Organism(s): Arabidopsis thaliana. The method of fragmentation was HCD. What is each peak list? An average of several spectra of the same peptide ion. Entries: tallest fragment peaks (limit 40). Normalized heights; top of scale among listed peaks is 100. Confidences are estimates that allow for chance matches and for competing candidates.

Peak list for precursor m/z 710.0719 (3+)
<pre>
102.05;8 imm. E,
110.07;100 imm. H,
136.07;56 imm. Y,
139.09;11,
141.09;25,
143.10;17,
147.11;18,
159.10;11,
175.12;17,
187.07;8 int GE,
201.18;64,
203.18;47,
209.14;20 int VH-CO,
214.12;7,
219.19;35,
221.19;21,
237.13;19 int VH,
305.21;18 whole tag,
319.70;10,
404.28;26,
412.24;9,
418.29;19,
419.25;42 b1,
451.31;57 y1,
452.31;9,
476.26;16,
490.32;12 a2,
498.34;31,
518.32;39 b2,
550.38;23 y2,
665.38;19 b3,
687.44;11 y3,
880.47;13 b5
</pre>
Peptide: (+304.21)-NVFSQYGEIVHVK(+304.21)
Probability correct: 0.99
Modifications: an iTRAQ 8-plex tag on the N-terminus and an iTRAQ 8-plex tag on K13
Chemical formula: C84[13C]14H154N24[15N]2O26
Calculated monoisotopic mass: 2127.1938 Da
Bond coverage: 7 of 12
Protein's organism: Arabidopsis thaliana